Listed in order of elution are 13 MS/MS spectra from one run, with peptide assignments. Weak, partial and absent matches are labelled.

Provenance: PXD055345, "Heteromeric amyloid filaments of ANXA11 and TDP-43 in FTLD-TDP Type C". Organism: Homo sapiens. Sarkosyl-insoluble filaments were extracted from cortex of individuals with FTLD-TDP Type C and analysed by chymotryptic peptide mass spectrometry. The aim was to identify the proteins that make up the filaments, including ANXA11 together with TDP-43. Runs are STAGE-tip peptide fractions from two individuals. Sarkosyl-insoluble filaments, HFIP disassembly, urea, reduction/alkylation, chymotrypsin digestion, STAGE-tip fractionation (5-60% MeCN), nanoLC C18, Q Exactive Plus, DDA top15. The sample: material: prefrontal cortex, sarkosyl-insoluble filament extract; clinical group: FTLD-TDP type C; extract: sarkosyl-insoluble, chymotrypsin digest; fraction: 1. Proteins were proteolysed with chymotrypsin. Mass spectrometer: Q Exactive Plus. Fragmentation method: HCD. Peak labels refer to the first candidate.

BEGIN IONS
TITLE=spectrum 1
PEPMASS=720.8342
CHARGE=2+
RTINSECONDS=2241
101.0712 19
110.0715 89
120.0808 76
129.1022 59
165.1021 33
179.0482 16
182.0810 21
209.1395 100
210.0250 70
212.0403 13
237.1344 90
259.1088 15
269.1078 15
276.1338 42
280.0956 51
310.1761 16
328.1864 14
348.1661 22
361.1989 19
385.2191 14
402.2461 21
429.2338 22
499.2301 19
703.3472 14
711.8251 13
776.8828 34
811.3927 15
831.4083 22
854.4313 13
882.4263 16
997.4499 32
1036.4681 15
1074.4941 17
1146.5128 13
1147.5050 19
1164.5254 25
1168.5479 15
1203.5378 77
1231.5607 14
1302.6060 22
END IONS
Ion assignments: 361.1989 y_2; 703.3472 y_6; 831.4083 y_8; 1074.4941 y_10; 1203.5378 y_11; 1302.6060 y_12; 237.1344 b_2; 348.1661 b_3-H2O; 209.1395 a_2; 711.8251 precursor-NH3(2+); 110.0715 immonium H
Candidate: HVENEGAAGVDRW isolated at M+1
Posterior probability: 99%
Theoretical neutral mass: 1438.6589 Da

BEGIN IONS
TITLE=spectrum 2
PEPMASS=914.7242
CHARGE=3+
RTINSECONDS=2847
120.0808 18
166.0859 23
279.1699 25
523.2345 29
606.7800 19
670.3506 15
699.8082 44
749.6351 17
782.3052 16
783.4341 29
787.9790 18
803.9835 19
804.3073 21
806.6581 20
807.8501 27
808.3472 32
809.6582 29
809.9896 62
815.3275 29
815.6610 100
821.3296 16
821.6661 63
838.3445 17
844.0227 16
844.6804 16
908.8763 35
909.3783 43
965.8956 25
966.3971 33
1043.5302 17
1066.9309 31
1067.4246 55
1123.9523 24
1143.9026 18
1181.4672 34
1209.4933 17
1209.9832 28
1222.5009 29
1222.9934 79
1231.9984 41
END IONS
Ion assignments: 166.0859 y_1; 279.1699 y_2; 523.2345 b_5; 606.7800 b_11(2+); 699.8082 b_13(2+); 807.8501 b_15(2+); 908.8763 b_17(2+); 965.8956 b_18(2+); 1066.9309 b_20(2+); 1123.9523 b_21(2+); 1222.5009 b_23-H2O(2+); 1222.9934 b_23-NH3(2+); 120.0808 immonium F; 808.3472 b_15(2+) M+1; 909.3783 b_17(2+) M+1; 966.3971 b_18(2+) M+1; 1067.4246 b_20(2+) M+1
Candidate: GGHRDYGPRTDADSESDNSDNNTIF isolated at M+2
Posterior probability: 75%
Not ruled out: GGHRDYGPRTDADSESDNSDNN[+0.9840]TIF isolated at M+1 (confidence 10%)
The 1 Da shift has two readings: isotope or deamidation.

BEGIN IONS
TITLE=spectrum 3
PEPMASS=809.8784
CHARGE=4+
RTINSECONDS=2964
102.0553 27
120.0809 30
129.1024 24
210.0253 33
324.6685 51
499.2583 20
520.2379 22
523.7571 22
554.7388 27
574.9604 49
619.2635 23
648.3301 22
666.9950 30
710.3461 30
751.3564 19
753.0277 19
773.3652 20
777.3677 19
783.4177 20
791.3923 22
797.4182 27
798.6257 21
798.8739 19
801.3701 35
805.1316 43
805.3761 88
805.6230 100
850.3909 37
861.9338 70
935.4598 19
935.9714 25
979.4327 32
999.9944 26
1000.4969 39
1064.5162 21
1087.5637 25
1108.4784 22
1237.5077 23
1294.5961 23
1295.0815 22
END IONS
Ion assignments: 520.2379 y_4; 648.3301 y_5; 324.6685 y_5(2+); 850.3909 y_7; 979.4327 y_8; 1108.4784 y_9; 554.7388 y_9(2+); 1237.5077 y_10; 619.2635 y_10(2+); 523.7571 b_9(2+); 797.4182 b_14(2+); 861.9338 b_15(2+); 574.9604 b_15(3+); 935.4598 b_16(2+); 999.9944 b_17(2+); 666.9950 b_17(3+); 1064.5162 b_18(2+); 753.0277 b_19(3+); 1294.5961 b_22(2+); 805.1316 precursor-H2O(4+); 805.3761 precursor-NH3(4+); 102.0553 immonium E; 120.0809 immonium F; 805.6230 precursor-NH3(4+) M+1; 1000.4969 b_17(2+) M+1
Candidate: YREGAQANRHTPLVEFEEEESDKRESE isolated at M+1
Posterior probability: 90%
Theoretical neutral mass: 3234.4814 Da

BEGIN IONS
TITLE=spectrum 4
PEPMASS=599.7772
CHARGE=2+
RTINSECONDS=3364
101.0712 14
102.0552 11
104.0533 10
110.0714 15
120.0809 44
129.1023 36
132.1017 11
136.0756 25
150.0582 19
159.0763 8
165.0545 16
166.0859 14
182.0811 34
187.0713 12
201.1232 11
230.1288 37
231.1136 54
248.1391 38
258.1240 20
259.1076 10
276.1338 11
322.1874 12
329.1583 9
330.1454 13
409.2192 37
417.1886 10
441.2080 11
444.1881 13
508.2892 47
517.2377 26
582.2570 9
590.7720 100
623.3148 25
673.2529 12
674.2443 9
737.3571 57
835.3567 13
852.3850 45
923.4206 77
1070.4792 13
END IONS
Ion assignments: 166.0859 y_1; 322.1874 y_2; 409.2192 y_3; 508.2892 y_4; 623.3148 y_5; 737.3571 y_6; 852.3850 y_7; 923.4206 y_8; 276.1338 b_2; 517.2377 b_9(2+); 835.3567 y_7-NH3; 258.1240 b_2-H2O; 259.1076 b_2-NH3; 329.1583 b_3-H2O; 330.1454 b_3-NH3; 444.1881 b_4-H2O; 673.2529 b_6-H2O; 674.2443 b_6-NH3; 101.0712 a_1; 248.1391 a_2; 590.7720 precursor-H2O(2+); 159.0763 int(AD-CO); 187.0713 int(AD); 120.0809 immonium F
Candidate: QFADNDVSRF
Posterior probability: 99%
Theoretical neutral mass: 1197.5415 Da | Cleavage: one end was not made by the enzyme

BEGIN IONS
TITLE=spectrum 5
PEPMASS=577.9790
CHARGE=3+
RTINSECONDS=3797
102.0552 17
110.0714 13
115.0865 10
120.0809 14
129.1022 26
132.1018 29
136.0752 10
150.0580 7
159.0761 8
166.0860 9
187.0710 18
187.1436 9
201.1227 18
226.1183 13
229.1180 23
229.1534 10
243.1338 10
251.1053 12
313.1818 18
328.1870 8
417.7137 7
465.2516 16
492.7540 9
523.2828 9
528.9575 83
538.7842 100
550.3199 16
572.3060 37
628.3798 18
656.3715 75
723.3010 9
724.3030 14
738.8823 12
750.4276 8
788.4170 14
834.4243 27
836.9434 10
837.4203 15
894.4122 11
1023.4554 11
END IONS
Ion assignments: 166.0860 y_1; 313.1818 y_4(2+); 538.7842 y_8(2+); 738.8823 y_12(2+); 788.4170 y_13(2+); 656.3715 b_6; 834.4243 y_6-NH3; 417.7137 y_6-NH3(2+); 120.0809 b_2-NH3(2+); 628.3798 a_6; 572.3060 precursor-NH3(3+); 201.1227 int(LS); 226.1183 int(PQ); 102.0552 immonium E
Candidate: RVALSEPQPERRFF
Posterior probability: 90%
Theoretical neutral mass: 1730.9216 Da | Cleavage: one end was not made by the enzyme

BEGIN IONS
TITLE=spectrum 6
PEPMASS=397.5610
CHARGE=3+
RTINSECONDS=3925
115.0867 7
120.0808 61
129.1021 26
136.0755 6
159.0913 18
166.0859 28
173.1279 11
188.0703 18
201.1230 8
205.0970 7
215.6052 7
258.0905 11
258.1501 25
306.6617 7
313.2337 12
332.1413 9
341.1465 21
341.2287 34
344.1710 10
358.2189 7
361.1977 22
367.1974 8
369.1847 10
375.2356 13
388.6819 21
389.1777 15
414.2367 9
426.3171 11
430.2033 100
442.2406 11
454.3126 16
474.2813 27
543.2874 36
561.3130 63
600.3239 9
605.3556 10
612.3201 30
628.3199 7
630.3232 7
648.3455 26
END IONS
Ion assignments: 367.1974 y_3; 369.1847 y_6(2+); 341.2287 b_3; 454.3126 b_4; 313.2337 a_3; 426.3171 a_4; 136.0755 immonium Y
Candidate: RAILPC[+57.0215]IKGY
Posterior probability: 40%
Not ruled out: RAIIPC[+57.0215]IKGY (confidence 20%)
Leucine and isoleucine cannot be told apart here.

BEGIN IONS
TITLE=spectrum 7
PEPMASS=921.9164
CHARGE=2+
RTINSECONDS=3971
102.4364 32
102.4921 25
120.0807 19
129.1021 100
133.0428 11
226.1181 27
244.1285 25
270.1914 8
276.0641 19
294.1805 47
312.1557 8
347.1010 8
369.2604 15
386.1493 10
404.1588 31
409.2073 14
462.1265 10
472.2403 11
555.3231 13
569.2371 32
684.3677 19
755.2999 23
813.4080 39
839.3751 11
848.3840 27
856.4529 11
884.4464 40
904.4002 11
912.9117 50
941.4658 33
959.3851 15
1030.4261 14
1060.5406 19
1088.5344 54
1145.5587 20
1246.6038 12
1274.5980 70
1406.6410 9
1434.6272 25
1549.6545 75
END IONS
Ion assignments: 294.1805 y_2; 409.2073 y_3; 569.2371 y_4; 755.2999 y_6; 959.3851 y_8; 1030.4261 y_9; 270.1914 b_2; 369.2604 b_3; 555.3231 b_5; 684.3677 b_6; 813.4080 b_7; 884.4464 b_8; 941.4658 b_9; 1088.5344 b_10; 1145.5587 b_11; 1274.5980 b_12; 1434.6272 b_13; 1549.6545 b_14; 839.3751 b_15(2+); 856.4529 a_8; 1060.5406 a_10; 1246.6038 a_12; 1406.6410 a_13; 912.9117 precursor-H2O(2+); 244.1285 int(DK); 276.0641 int(C[+57.0215]D); 347.1010 int(GEC[+57.0215]); 404.1588 int(C[+57.0215]DK); 462.1265 int(GEC[+57.0215]D); 120.0807 immonium F; 133.0428 immonium C(cam)
Candidate: RLVGEEEAGFGEC[+57.0215]DKF
Posterior probability: 99%
Theoretical neutral mass: 1841.8254 Da | Cleavage: one end was not made by the enzyme

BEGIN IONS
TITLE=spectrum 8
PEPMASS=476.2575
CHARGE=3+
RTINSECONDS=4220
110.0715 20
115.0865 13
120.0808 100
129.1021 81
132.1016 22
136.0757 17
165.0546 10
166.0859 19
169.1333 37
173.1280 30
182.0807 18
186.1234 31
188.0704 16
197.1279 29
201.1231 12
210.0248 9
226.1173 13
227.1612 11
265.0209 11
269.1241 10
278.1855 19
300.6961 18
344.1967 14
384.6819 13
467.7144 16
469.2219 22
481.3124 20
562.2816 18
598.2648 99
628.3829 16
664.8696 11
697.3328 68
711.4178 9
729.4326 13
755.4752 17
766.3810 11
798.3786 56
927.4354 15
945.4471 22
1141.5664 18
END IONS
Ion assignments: 182.0807 y_1; 469.2219 y_3; 598.2648 y_4; 697.3328 y_5; 798.3786 y_6; 945.4471 y_7; 1141.5664 y_9; 481.3124 b_5; 628.3829 b_6; 729.4326 b_7; 927.4354 y_7-H2O; 562.2816 y_9-H2O(2+); 711.4178 b_7-H2O; 129.1021 a_2; 169.1333 int(PV-CO); 173.1280 int(TV-CO); 186.1234 int(GK); 197.1279 int(PV); 201.1231 int(TV); 344.1967 int(PVF); 120.0808 immonium F; 136.0757 immonium Y
Candidate: VGKPVFTVERMY isolated at M+1
Posterior probability: 99%
Theoretical neutral mass: 1424.7486 Da

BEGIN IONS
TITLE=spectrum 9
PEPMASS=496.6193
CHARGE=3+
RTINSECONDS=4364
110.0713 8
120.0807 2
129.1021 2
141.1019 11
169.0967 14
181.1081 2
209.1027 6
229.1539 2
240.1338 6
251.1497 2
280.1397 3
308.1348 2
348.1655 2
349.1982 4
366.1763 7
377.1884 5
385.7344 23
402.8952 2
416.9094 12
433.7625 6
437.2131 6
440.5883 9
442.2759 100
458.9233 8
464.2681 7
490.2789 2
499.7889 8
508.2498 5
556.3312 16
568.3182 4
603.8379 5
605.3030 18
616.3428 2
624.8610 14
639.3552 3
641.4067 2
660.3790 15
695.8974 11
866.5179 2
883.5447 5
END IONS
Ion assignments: 883.5447 y_7; 442.2759 y_7(2+); 499.7889 y_8(2+); 556.3312 y_9(2+); 624.8610 y_10(2+); 416.9094 y_10(3+); 660.3790 y_11(2+); 440.5883 y_11(3+); 695.8974 y_12(2+); 464.2681 y_12(3+); 169.0967 b_2; 240.1338 b_3; 377.1884 b_4; 490.2789 b_5; 605.3030 b_6; 641.4067 y_5-NH3; 866.5179 y_7-NH3; 433.7625 y_7-NH3(2+); 616.3428 y_10-NH3(2+); 141.1019 a_2; 349.1982 a_4; 181.1081 int(AH-CO); 209.1027 int(AH); 251.1497 int(HL); 280.1397 int(AAH); 366.1763 int(HLD); 437.2131 int(AHLD); 110.0713 immonium H
Candidate: PAAHLDPQLRTRL
Posterior probability: 99%
Theoretical neutral mass: 1486.8368 Da | Cleavage: one end was not made by the enzyme

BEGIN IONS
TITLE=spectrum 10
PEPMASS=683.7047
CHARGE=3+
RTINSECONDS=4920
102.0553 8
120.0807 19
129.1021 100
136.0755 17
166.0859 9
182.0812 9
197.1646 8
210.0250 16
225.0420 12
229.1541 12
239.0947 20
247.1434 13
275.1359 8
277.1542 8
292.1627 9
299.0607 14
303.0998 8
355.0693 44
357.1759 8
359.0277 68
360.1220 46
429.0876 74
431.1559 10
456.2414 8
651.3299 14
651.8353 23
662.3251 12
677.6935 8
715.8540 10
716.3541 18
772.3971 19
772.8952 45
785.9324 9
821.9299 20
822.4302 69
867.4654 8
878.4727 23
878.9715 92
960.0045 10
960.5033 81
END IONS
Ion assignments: 662.3251 y_5; 651.3299 y_11(2+); 715.8540 y_12(2+); 772.3971 y_13(2+); 821.9299 y_14(2+); 878.4727 y_15(2+); 960.0045 y_16(2+); 292.1627 b_2; 275.1359 b_2-NH3; 102.0553 immonium E; 136.0755 immonium Y; 651.8353 y_11(2+) M+1; 716.3541 y_12(2+) M+1; 772.8952 y_13(2+) M+1; 822.4302 y_14(2+) M+1; 878.9715 y_15(2+) M+1; 960.5033 y_16(2+) M+1
Candidate: KYIVIEPTRIGDETARW isolated at M+2
Posterior probability: 90%
Theoretical neutral mass: 2046.0898 Da

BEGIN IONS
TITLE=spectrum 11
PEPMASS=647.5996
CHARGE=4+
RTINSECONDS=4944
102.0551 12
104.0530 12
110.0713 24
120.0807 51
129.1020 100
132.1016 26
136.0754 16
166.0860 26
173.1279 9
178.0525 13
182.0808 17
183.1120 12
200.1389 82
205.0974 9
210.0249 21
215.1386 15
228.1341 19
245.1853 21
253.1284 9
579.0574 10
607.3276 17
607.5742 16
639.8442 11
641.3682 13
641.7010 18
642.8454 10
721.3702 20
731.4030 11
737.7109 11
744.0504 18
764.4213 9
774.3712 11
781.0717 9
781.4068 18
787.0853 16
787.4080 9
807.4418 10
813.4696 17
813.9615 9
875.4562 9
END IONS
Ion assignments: 132.1016 y_1; 245.1853 y_2; 744.0504 y_21(3+); 228.1341 b_2; 875.4562 b_8; 781.0717 b_22(3+); 200.1389 a_2; 642.8454 precursor-NH3(4+); 102.0551 immonium E; 110.0713 immonium H; 120.0807 immonium F; 781.4068 b_22(3+) M+1
Candidate: NIKASFVDEHTVC[+57.0215]GVAKGGKEILL isolated at M+2
Posterior probability: 60%

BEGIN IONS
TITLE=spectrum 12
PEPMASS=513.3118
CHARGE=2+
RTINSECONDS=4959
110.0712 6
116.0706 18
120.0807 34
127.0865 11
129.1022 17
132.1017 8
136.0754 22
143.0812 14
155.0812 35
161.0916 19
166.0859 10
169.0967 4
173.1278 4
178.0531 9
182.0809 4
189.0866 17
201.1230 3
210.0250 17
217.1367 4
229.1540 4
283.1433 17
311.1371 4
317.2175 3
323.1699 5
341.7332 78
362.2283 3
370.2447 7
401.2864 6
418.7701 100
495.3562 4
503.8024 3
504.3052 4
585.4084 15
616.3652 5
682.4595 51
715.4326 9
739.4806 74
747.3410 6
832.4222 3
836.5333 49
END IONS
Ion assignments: 132.1017 y_1; 401.2864 y_3; 585.4084 y_5; 682.4595 y_6; 341.7332 y_6(2+); 739.4806 y_7; 370.2447 y_7(2+); 836.5333 y_8; 418.7701 y_8(2+); 189.0866 b_2; 161.0916 a_2; 503.8024 precursor-H2O(2+); 127.0865 int(PG-CO); 155.0812 int(PG); 169.0967 int(PA); 323.1699 int(PGPA); 504.3052 precursor-H2O(2+) M+1
Candidate: STPGPAIRLL isolated at M+1
Posterior probability: 99%
Theoretical neutral mass: 1023.6077 Da

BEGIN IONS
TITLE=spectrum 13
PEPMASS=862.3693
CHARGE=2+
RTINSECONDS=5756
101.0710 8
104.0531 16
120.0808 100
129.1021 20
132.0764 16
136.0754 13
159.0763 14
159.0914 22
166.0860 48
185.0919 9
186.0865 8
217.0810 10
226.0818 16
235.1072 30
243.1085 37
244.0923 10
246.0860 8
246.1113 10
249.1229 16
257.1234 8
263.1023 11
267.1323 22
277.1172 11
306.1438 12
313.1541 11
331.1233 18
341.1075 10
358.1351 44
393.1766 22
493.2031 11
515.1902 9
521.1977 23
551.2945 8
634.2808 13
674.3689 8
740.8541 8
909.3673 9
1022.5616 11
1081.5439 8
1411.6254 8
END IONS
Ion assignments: 166.0860 y_1; 267.1323 y_2; 243.1085 b_2; 358.1351 b_3; 521.1977 b_4; 634.2808 b_5; 909.3673 b_8; 249.1229 y_2-H2O; 306.1438 y_3-H2O; 393.1766 y_4-H2O; 226.0818 b_2-NH3; 341.1075 b_3-NH3; 493.2031 a_4; 159.0763 int(GT); 186.0865 int(AN); 244.0923 int(QD); 257.1234 int(AAN); 101.0710 immonium Q; 104.0531 immonium M; 120.0808 immonium F; 136.0754 immonium Y
Candidate: NQDYLSGMAANM[+15.9949]SGTF isolated at M+1
Posterior probability: 70%
Not ruled out: NQDYLSGM[+15.9949]AANMSGTF isolated at M+1 (confidence 15%)
Positional isomers that this scan does not fully resolve.